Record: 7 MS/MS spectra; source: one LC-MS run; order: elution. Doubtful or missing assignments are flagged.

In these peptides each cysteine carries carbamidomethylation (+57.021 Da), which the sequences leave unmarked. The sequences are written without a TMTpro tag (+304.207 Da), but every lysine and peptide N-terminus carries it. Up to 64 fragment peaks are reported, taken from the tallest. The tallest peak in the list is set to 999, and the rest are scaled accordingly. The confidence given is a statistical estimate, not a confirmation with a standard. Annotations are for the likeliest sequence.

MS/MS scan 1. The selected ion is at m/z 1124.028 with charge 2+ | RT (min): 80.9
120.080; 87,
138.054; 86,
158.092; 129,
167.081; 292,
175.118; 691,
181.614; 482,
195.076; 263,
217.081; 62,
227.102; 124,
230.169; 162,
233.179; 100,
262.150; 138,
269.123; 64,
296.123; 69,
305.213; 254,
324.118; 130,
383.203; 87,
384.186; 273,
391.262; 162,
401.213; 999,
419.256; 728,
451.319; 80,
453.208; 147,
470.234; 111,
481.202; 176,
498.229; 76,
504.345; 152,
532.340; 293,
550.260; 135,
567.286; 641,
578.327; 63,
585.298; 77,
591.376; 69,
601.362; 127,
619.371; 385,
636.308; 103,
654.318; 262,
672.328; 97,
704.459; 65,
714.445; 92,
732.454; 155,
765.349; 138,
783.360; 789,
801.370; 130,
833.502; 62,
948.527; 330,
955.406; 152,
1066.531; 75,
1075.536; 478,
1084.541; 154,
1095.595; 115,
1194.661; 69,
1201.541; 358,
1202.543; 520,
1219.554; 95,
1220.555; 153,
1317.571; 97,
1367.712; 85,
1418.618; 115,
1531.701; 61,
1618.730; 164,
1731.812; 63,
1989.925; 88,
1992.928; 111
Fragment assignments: [(175.118, "y1 +R"), (401.213, "y3 +PE"), (419.256, "b1 +N"), (532.340, "b2 +L"), (619.371, "b3 +S"), (732.454, "b4 +L"), (833.502, "b5 +T"), (948.527, "b6 +D"), (1095.595, "b7 +F"), (1194.661, "b8 +V"), (158.092, "y1-NH3"), (383.203, "y3-H2O"), (384.186, "y3-NH3"), (470.234, "y4-H3PO4"), (567.286, "y5-H3PO4"), (654.318, "y6-H3PO4"), (783.360, "y7-H3PO4"), (955.406, "y9-H3PO4"), (1201.541, "y11-H3PO4"), (601.362, "b3-H2O"), (714.445, "b4-H2O"), (391.262, "a1"), (504.345, "a2"), (591.376, "a3"), (704.459, "a4"), (217.081, "TD internal"), (227.102, "PE internal"), (120.080, "imm F"), (305.213, "cleaved tag"), (1202.543, "y11-H3PO4 iso1")]
Call: NLSLTDFVGDESPS(+79.97)PER
Estimated probability: 95%
Other candidates: NLSLTDFVGDES(+79.97)PSPER [5%]
Mods: phosphorylation on S14 | Formula: C87[13C]7H149N22[15N]2O37P | Taxon: Homo sapiens

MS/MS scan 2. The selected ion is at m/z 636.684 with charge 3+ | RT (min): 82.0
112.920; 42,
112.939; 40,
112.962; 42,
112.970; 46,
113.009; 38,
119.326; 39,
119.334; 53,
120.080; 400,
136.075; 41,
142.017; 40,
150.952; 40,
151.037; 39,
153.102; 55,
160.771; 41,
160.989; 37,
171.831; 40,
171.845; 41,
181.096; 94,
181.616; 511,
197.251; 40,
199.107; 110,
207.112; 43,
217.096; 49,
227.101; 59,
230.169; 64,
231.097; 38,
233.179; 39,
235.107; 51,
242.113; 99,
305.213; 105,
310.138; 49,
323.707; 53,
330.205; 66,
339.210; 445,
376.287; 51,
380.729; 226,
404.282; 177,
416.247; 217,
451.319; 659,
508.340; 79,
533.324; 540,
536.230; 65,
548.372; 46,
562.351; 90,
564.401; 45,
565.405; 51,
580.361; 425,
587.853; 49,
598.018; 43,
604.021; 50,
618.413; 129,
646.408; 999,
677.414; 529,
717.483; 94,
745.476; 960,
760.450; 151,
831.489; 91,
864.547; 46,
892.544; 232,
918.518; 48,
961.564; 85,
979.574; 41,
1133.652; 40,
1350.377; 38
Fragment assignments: [(451.319, "y1 +K"), (580.361, "y2 +E"), (677.414, "y3 +P"), (339.210, "y3 2+"), (404.282, "b1 +V"), (533.324, "b2 +E"), (646.408, "b3 +L"), (745.476, "b4 +V"), (892.544, "b5 +F"), (979.574, "b6 +S"), (562.351, "y2-H2O"), (330.205, "y3-H2O 2+"), (760.450, "y4-H3PO4"), (380.729, "y4-H3PO4 2+"), (831.489, "y5-H3PO4"), (416.247, "y5-H3PO4 2+"), (918.518, "y6-H3PO4"), (961.564, "b6-H2O"), (1133.652, "b8-H3PO4"), (376.287, "a1"), (618.413, "a3"), (717.483, "a4"), (864.547, "a5"), (604.021, "prec-H3PO4 3+"), (199.107, "PE-CO internal"), (207.112, "FS-CO internal"), (217.096, "FS-H2O internal"), (227.101, "PE internal"), (235.107, "FS internal"), (120.080, "imm F"), (305.213, "cleaved tag")]
Call: VELVFSAT(+79.97)PEK
Estimated probability: 99%
Mods: phosphorylation on T8 | Formula: C72[13C]14H141N14[15N]4O27P | Taxon: Homo sapiens

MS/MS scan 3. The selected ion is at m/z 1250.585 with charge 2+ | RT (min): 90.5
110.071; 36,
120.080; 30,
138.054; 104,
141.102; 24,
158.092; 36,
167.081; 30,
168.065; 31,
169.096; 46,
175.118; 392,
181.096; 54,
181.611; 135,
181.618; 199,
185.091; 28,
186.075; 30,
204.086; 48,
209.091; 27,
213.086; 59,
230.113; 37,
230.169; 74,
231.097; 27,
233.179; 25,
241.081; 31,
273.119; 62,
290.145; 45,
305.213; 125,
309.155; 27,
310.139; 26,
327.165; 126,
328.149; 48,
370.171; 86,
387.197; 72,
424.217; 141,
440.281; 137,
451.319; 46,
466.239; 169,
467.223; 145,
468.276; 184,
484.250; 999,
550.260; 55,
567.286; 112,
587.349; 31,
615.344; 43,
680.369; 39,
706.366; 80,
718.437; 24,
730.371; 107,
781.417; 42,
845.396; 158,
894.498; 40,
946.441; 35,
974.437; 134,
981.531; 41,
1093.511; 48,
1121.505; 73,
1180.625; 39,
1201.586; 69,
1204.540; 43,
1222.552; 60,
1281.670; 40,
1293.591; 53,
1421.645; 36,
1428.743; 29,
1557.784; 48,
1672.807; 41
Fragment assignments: [(175.118, "y1 +R"), (290.145, "y2 +D"), (387.197, "y3 +P"), (484.250, "y4 +P"), (468.276, "b1 +Y"), (615.344, "b2 +F"), (730.371, "b3 +D"), (845.396, "b4 +D"), (974.437, "b5 +E"), (1121.505, "b6 +F"), (1222.552, "b7 +T"), (1293.591, "b8 +A"), (1421.645, "b9 +Q"), (158.092, "y1-NH3"), (273.119, "y2-NH3"), (370.171, "y3-NH3"), (466.239, "y4-H2O"), (467.223, "y4-NH3"), (567.286, "y5-H3PO4"), (680.369, "y6-H3PO4"), (781.417, "y7-H3PO4"), (894.498, "y8-H3PO4"), (981.531, "y9-H3PO4"), (1180.625, "y11-H3PO4"), (1281.670, "y12-H3PO4"), (1428.743, "y13-H3PO4"), (1557.784, "y14-H3PO4"), (1672.807, "y15-H3PO4"), (1204.540, "b7-H2O"), (440.281, "a1"), (587.349, "a2"), (946.441, "a5"), (1093.511, "a6"), (1201.586, "prec-H3PO4 2+"), (185.091, "PD-CO internal"), (213.086, "PD internal"), (310.139, "PPD internal"), (120.080, "imm F"), (305.213, "cleaved tag")]
Call: YFDDEFTAQSITIT(+79.97)PPDR
Estimated probability: 98%
Mods: phosphorylation on T14 | Formula: C103[13C]7H164N23[15N]2O39P | Taxon: Homo sapiens

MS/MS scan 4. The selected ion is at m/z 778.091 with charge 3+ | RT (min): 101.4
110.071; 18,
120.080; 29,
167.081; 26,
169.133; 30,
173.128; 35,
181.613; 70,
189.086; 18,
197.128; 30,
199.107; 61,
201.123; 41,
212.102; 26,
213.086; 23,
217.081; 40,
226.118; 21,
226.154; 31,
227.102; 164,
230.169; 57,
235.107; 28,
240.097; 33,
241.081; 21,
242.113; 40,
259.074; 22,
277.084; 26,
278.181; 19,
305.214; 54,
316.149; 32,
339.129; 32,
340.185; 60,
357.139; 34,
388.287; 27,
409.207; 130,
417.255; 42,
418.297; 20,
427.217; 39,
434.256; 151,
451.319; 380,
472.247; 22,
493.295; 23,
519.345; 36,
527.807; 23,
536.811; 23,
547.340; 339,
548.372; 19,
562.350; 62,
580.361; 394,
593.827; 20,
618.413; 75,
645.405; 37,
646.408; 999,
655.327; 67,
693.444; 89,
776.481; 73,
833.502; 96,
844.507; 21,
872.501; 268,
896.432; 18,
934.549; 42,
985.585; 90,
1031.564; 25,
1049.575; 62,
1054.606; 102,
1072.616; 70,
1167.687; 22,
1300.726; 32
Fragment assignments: [(451.319, "y1 +K"), (580.361, "y2 +E"), (693.444, "y3 +L"), (434.256, "b1 +E"), (547.340, "b2 +L"), (646.408, "b3 +V"), (872.501, "b5 +PE"), (985.585, "b6 +L"), (1072.616, "b7 +S"), (1300.726, "b9 +LD"), (562.350, "y2-H2O"), (776.481, "y4-H3PO4"), (833.502, "y5-H3PO4"), (417.255, "y5-H3PO4 2+"), (934.549, "y6-H3PO4"), (1049.575, "y7-H3PO4"), (1054.606, "b7-H2O"), (1167.687, "b8-H2O"), (519.345, "a2"), (618.413, "a3"), (844.507, "a5"), (169.133, "VP-CO internal"), (173.128, "LS-CO internal"), (189.086, "DT-CO internal"), (197.128, "VP internal"), (199.107, "PE-CO internal"), (201.123, "LS internal"), (217.081, "DT internal"), (227.102, "PE internal"), (316.149, "SLD internal"), (340.185, "PEL internal"), (427.217, "PELS internal"), (655.327, "PELSLD internal"), (305.214, "cleaved tag")]
Call: ELVPELSLDTGT(+79.97)LEK
Estimated probability: 98%
Mods: phosphorylation on T12 | Formula: C88[13C]14H173N18[15N]4O36P | Taxon: Homo sapiens

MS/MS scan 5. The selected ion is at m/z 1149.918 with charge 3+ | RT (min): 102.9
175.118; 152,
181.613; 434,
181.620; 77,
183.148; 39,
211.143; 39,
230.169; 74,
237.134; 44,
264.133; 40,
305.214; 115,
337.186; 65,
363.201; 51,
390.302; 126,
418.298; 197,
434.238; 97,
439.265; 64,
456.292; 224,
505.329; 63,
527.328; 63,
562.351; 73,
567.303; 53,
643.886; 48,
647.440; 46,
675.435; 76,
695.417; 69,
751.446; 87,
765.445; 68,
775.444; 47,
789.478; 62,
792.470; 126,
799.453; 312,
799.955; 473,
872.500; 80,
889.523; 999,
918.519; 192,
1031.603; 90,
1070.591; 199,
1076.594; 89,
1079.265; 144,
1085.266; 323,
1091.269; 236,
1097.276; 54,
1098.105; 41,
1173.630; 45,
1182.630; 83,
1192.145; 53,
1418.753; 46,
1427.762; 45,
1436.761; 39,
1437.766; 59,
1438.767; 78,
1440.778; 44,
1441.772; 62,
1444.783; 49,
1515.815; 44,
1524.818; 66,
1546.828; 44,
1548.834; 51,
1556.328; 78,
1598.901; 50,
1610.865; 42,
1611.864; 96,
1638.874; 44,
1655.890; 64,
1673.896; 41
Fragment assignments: [(175.118, "y1 +R"), (456.292, "y4 +PLA"), (527.328, "y5 +A"), (695.417, "y7 +PA"), (792.470, "y8 +P"), (889.523, "y9 +P"), (418.298, "b1 +L"), (505.329, "b2 +S"), (562.351, "b3 +G"), (675.435, "b4 +I"), (789.478, "b5 +N"), (918.519, "b6 +E"), (1031.603, "b7 +I"), (439.265, "y4-NH3"), (775.444, "y8-NH3"), (872.500, "y9-NH3"), (1173.630, "y12-H3PO4"), (799.453, "b12-H3PO4 2+"), (390.302, "a1"), (647.440, "a4"), (183.148, "IP-CO internal"), (211.143, "IP internal"), (337.186, "PPAA internal"), (363.201, "PPPA internal"), (434.238, "PPPAA internal"), (305.214, "cleaved tag"), (799.955, "b12-H3PO4 2+ iso1")]
Call: LSGINEIPRPFS(+79.97)PPVTSNTS(+79.97)PPPAAPLAR
Estimated probability: 85%
Other candidates: LSGINEIPRPFS(+79.97)PPVTSNT(+79.97)SPPPAAPLAR [5%]
Mods: phosphorylation on S12 and phosphorylation on S20 | Formula: C142[13C]7H242N38[15N]2O49P2 | Taxon: Homo sapiens

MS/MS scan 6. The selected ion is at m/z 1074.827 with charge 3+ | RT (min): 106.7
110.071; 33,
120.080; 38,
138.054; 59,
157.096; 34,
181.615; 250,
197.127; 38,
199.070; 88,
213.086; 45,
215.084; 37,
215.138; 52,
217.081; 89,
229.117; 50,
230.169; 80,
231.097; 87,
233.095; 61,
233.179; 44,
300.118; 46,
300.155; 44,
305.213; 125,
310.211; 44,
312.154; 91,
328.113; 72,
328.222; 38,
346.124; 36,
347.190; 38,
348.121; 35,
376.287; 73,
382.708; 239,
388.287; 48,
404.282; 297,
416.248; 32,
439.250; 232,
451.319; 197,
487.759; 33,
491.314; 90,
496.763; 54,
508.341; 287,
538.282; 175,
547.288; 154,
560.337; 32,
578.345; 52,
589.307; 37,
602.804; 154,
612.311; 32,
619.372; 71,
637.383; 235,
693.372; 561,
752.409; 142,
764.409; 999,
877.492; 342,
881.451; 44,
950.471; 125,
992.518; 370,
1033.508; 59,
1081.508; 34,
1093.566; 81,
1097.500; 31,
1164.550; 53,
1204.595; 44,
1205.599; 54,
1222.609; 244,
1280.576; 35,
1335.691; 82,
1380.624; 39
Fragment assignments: [(451.319, "y1 +K"), (508.341, "y2 +G"), (637.383, "y3 +E"), (752.409, "y4 +D"), (881.451, "y5 +E"), (404.282, "b1 +V"), (491.314, "b2 +S"), (578.345, "b3 +S"), (693.372, "b4 +D"), (764.409, "b5 +A"), (877.492, "b6 +L"), (992.518, "b7 +D"), (1093.566, "b8 +T"), (1222.609, "b9 +E"), (1335.691, "b10 +L"), (619.372, "y3-H2O"), (950.471, "y6-H3PO4"), (1081.508, "y7-H3PO4"), (560.337, "b3-H2O"), (1204.595, "b9-H2O"), (376.287, "a1"), (197.127, "LT-H2O internal"), (199.070, "DT-H2O internal"), (213.086, "TE-H2O internal"), (215.138, "LT internal"), (217.081, "DT internal"), (229.117, "LD internal"), (231.097, "TE internal"), (300.155, "DAL internal"), (310.211, "LLT-H2O internal"), (328.113, "DTE-H2O internal"), (328.222, "LLT internal"), (346.124, "DTE internal"), (348.121, "TDM internal"), (305.213, "cleaved tag"), (1205.599, "b9-H2O iso1")]
Call: VSSDALDTELLTM(+15.99)TDMMS(+79.97)EDEGK
Estimated probability: 95%
Mods: oxidation on M13 and phosphorylation on S18 | Formula: C117[13C]14H219N26[15N]4O54PS3 | Taxon: Homo sapiens

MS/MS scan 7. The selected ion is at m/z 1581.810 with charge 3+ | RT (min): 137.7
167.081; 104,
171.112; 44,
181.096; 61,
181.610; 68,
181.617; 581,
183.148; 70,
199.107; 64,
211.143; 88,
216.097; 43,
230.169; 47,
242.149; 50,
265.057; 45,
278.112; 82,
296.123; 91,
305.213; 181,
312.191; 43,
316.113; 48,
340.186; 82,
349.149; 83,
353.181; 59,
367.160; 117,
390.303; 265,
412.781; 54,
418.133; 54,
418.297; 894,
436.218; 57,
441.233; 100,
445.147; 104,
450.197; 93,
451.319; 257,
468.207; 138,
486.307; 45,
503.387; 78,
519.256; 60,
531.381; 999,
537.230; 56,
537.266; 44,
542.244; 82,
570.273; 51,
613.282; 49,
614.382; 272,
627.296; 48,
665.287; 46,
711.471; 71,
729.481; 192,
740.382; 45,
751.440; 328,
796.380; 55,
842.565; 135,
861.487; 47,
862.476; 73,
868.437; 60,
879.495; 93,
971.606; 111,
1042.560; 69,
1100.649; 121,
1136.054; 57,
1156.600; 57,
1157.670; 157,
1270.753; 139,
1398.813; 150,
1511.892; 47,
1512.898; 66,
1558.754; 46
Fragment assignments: [(451.319, "y1 +K"), (614.382, "y2 +Y"), (751.440, "y3 +H"), (879.495, "y4 +Q"), (1042.560, "y5 +Y"), (1156.600, "y6 +N"), (1558.754, "y9 +ECL"), (418.297, "b1 +I"), (531.381, "b2 +I"), (729.481, "b4 +PT"), (842.565, "b5 +L"), (971.606, "b6 +E"), (1100.649, "b7 +E"), (1157.670, "b8 +G"), (1270.753, "b9 +L"), (1398.813, "b10 +Q"), (1511.892, "b11 +L"), (861.487, "y4-H2O"), (862.476, "y4-NH3"), (711.471, "b4-H2O"), (390.303, "a1"), (503.387, "a2"), (171.112, "GL internal"), (181.096, "PT-H2O internal"), (183.148, "IP-CO internal"), (199.107, "PT internal"), (211.143, "IP internal"), (216.097, "SQ internal"), (242.149, "LQ internal"), (265.057, "PS(+79.97) internal"), (278.112, "NY internal"), (312.191, "IPT internal"), (316.113, "EEG internal"), (340.186, "PLE internal"), (441.233, "PTLE internal"), (519.256, "LNYQ internal"), (542.244, "PLESD internal"), (570.273, "PTLEE internal"), (613.282, "PLESDA internal"), (627.296, "PTLEEG internal"), (305.213, "cleaved tag"), (1512.898, "b11 iso1")]
Call: IIPTLEEGLQLPS(+79.97)PTATSQLPLESDAVECLNYQHYK
Estimated probability: 45%
Other candidates: IIPTLEEGLQLPSPTATSQLPLES(+79.97)DAVECLNYQHYK [15%]; IIPTLEEGLQLPSPTATS(+79.97)QLPLESDAVECLNYQHYK [10%]; IIPTLEEGLQLPSPT(+79.97)ATSQLPLESDAVECLNYQHYK [5%]
Taxon: Homo sapiens

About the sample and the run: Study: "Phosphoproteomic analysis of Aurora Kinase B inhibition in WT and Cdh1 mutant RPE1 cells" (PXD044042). The sample comes from Homo sapiens. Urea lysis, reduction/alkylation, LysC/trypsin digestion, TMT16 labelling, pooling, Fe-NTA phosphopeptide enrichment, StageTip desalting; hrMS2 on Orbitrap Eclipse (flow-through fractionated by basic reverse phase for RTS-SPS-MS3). The sample: strain: RPE1; material: cells; tmt mix: wild type and Cdh1 mutant, barasertib and untreated. The peptides result from digestion with trypsin. Mass spectrometer: Orbitrap Eclipse. Fragmentation method: HCD.